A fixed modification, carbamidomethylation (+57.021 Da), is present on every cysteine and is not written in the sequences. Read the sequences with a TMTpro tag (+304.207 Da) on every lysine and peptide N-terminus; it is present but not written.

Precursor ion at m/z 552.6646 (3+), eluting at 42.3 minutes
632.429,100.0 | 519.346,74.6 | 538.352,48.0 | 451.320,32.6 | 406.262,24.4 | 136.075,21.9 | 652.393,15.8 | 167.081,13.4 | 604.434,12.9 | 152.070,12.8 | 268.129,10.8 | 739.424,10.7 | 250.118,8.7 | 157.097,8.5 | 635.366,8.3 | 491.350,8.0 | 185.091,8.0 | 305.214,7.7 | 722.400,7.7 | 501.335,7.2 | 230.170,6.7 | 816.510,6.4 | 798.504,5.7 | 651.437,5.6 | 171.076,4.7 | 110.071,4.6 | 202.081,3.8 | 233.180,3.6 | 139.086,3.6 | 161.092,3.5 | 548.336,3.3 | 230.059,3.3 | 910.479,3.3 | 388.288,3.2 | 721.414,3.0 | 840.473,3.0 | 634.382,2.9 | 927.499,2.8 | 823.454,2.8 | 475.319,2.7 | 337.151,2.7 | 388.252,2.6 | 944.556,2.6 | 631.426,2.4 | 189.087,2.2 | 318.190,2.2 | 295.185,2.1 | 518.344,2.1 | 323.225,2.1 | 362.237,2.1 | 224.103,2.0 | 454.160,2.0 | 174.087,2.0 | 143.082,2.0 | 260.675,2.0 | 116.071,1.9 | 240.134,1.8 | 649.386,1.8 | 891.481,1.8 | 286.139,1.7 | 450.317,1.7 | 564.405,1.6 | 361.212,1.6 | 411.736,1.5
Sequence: TLLPSTSNSK
Match confidence: 0.99
Modifications: only the fixed ones
Chemical formula: C60[13C]14H128N14[15N]4O23
Theoretical neutral mass: 1654.9751 Da
Precursor error: -1.9 ppm
Share of listed intensity explained: 80%
From protein: MAX gene-associated protein (MGA, Q8IWI9)
Position in protein: 1493-1502
Protein's organism: Homo sapiens
Order not fixed by the main ion series: none
Interpreted peaks:
157.097: internal PS-CO
161.092: internal ST-CO
167.081: internal PS-H2O
171.076: internal ST-H2O
174.087: internal SN-CO
185.091: internal PS
189.087: internal ST
202.081: internal SN
260.675: y(2)-H2O++
268.129: internal PST-H2O
286.139: internal PST
305.214: cleaved tag
318.190: y(3)-NH3++
361.212: y(4)-H2O++
406.262: b(1)
411.736: y(5)-H2O++
451.320: y(1)
491.350: a(2)
501.335: b(2)-H2O
519.346: b(2)
538.352: y(2)
604.434: a(3)
632.429: b(3)
634.382: y(3)-H2O
635.366: y(3)-NH3
652.393: y(3)
721.414: y(4)-H2O
722.400: y(4)-NH3
739.424: y(4)
798.504: b(5)-H2O
816.510: b(5)
823.454: y(5)-NH3
840.473: y(5)
910.479: y(6)-NH3
927.499: y(6)

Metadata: Organism: Homo sapiens. Recorded for this sample: material: cells. Protease used: trypsin. Fragmentation technique: HCD.